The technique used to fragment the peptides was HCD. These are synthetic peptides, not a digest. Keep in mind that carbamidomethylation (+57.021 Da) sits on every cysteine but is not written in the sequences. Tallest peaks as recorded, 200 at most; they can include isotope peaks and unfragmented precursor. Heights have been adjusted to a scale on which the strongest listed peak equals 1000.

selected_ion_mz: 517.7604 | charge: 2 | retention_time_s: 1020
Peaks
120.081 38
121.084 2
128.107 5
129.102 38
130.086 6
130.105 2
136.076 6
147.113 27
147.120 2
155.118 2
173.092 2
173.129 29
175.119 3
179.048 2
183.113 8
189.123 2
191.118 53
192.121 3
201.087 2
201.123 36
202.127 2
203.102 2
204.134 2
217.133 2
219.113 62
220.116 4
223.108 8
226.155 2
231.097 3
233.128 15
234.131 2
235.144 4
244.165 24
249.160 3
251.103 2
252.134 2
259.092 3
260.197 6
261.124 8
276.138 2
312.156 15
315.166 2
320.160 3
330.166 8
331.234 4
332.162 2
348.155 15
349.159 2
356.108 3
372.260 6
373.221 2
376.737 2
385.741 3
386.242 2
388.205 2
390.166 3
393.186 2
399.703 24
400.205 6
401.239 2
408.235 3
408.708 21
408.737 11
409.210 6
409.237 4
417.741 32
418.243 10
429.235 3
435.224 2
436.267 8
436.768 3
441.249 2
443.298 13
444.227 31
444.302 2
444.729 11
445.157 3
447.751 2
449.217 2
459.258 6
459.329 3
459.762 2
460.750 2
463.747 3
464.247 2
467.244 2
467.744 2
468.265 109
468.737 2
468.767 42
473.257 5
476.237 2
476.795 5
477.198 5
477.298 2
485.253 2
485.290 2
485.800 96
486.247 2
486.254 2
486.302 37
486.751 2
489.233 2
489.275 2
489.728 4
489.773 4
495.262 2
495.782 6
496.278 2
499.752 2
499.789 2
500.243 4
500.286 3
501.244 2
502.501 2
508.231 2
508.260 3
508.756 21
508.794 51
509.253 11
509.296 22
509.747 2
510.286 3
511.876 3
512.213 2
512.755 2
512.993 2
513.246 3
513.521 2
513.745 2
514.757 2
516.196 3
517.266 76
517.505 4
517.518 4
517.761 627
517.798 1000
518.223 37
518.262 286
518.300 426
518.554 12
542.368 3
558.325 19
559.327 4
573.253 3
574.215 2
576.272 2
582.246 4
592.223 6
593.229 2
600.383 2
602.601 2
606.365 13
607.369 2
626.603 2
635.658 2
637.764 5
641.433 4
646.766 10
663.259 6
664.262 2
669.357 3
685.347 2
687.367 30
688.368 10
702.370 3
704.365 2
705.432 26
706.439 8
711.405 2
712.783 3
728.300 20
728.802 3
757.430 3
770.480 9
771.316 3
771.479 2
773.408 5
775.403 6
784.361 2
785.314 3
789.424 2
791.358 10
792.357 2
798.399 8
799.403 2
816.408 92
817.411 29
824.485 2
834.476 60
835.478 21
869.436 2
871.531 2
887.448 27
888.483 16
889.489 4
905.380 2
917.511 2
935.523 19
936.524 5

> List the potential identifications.
FAEEDAKPK (prob. 0.99)

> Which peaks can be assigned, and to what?
120.081 is immonium F | 121.084 is immonium F M+1 | 129.102 is y1-H2O | 130.086 is y1-NH3 | 130.105 is y1-H2O M+1 | 147.113 is y1 | 191.118 is a2 | 192.121 is a2 M+1 | 219.113 is b2 | 220.116 is b2 M+1 | 226.155 is y2-H2O | 244.165 is y2 | 315.166 is internal-DAK | 320.160 is a3 | 348.155 is b3 | 349.159 is b3 M+1 | 372.260 is y3 | 399.703 is y7-H2O 2+ | 400.205 is y7-H2O 2+ M+1 | 408.708 is y7 2+ | 409.210 is y7 2+ M+1 | 435.224 is y8-H2O 2+ | 443.298 is y4 | 444.227 is y8 2+ | 444.302 is y4 M+1 | 444.729 is y8 2+ M+1 | 445.157 is internal-AEED | 477.198 is b4 | 508.756 is prec-H2O 2+ | 509.253 is prec-H2O 2+ M+1 | 517.761 is prec 2+ | 518.262 is prec 2+ M+1 | 558.325 is y5 | 559.327 is y5 M+1 | 574.215 is b5-H2O | 592.223 is b5 | 593.229 is b5 M+1 | 663.259 is b6 | 664.262 is b6 M+1 | 669.357 is y6-H2O | 687.367 is y6 | 688.368 is y6 M+1 | 791.358 is b7 | 792.357 is b7 M+1 | 798.399 is y7-H2O | 799.403 is y7-H2O M+1 | 816.408 is y7 | 817.411 is y7 M+1 | 869.436 is y8-H2O | 887.448 is y8